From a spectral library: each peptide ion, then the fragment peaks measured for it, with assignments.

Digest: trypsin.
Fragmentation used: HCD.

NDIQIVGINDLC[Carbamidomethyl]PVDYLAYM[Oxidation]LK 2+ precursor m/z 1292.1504
126.055[30];
136.076[11] = imm Y;
138.055[57];
168.066[23];
175.119[12];
186.076[15];
202.083[19] = a2;
204.087[60];
212.104[13];
214.155[15] = internal-IQ-CO;
230.078[60] = b2;
242.150[37] = internal-IQ;
298.142[15];
303.410[58];
343.160[100] = b3;
357.174[12] = internal-DIQ;
360.194[13];
407.228[14] = y3;
454.195[13] = b4-NH3;
471.220[87] = b4;
567.284[16] = b5-NH3;
570.292[33] = y4;
584.303[65] = b5;
641.333[31] = y5;
683.379[18] = b6;
720.654[20];
723.374[15] = b7-NH3;
740.393[23] = b7;
754.407[13] = y6;
853.477[27] = b8;
917.484[25] = y7;
918.465[12];
1032.518[21] = y8;
1164.609[15];
1228.622[34] = y10;
1388.672[17] = y11;
1437.736[15] = y12-CH4SO;
1731.819[13];
1900.894[21] = y16;
2114.001[13]
How sure: confident